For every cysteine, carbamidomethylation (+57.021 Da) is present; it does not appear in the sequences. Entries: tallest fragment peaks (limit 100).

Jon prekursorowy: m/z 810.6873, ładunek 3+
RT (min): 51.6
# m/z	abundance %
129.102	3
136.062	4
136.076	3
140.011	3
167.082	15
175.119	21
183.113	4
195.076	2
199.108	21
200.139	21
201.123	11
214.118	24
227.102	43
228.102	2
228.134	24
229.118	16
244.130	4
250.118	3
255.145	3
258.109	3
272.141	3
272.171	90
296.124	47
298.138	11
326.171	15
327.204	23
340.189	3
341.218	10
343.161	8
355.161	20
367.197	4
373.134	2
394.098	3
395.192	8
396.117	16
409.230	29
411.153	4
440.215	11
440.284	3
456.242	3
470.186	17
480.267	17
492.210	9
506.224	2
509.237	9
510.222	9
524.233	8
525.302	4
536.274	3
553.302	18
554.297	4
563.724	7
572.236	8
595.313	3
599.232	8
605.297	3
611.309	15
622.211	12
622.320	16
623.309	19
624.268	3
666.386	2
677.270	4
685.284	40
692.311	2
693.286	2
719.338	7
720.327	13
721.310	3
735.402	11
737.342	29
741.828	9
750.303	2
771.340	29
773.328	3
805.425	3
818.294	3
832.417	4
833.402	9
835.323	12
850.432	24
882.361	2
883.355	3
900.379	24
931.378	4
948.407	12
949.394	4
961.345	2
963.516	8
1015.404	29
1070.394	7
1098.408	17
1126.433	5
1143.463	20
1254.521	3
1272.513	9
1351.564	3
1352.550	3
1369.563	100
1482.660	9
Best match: LDS(+79.97)PEVNIIPEQDECMAHPR - confident, 99%
Mods: phosphorylation on S3; Molecular formula: C98H157N28O38PS2; Calculated mass: 2429.0393 Da; Mass error: +0.3 ppm; Backbone bonds with an ion: 16 of 19; Protein: NK-tumor recognition protein (Nktr, P30415); Protein's organism: Mus musculus; Stretches of unproven order: L1-D2, P4-E5, V6-N7
Fragment matches: 1369.563 -> y11; 272.171 -> y2; 227.102 -> internal-PE; 685.284 -> y11^2; 771.340 -> y6; 737.342 -> b7-98; 409.230 -> y3; 1015.404 -> y8; 900.379 -> y7; 228.134 -> internal-NI; 214.118 -> internal-VN; 850.432 -> b8-98; 327.204 -> internal-VNI; 175.119 -> y1; 200.139 -> internal-NI-28; 199.108 -> internal-PE-28; 355.161 -> internal-PEQ; 1143.463 -> y9; 623.309 -> b6-98; 553.302 -> internal-PEVNI; 470.186 -> internal-PEQD; 480.267 -> y4; 229.118 -> b2; 396.117 -> b3; 611.309 -> y5; 326.171 -> internal-PEV; 622.211 -> b5; 835.323 -> b7; 948.407 -> b8; 298.138 -> b3-98; 440.215 -> internal-PEVN; 201.123 -> a2; 341.218 -> internal-NII; 1272.513 -> y10; 741.828 -> y12^2; 963.516 -> b9-98; 524.233 -> b5-98; 343.161 -> internal-EVN; 395.192 -> b4-98; 599.232 -> internal-PEQDE; 572.236 -> y9^2; 563.724 -> y9-17^2; 1126.433 -> y9-17; 931.378 -> b8-17; 440.284 -> internal-VNII; 258.109 -> internal-EQ; 394.098 -> internal-S(+79.97)PE; 456.242 -> internal-EVNI; 883.355 -> y7-17; 818.294 -> b7-17; 340.189 -> internal-IPE; 255.145 -> y2-17; 666.386 -> internal-PEVNII; 373.134 -> internal-EQD

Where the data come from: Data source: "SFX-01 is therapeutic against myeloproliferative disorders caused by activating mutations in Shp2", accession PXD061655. Sample species: Mus musculus. Sample details: material: CD11b+ myeloid bone marrow cells; genotype: Ptpn11 D61G heterozygous; time: 2 h; medium: serum-free medium; extract: TiO2-enriched phosphopeptides. Proteolysis was carried out with trypsin. Source instrument: Q Exactive.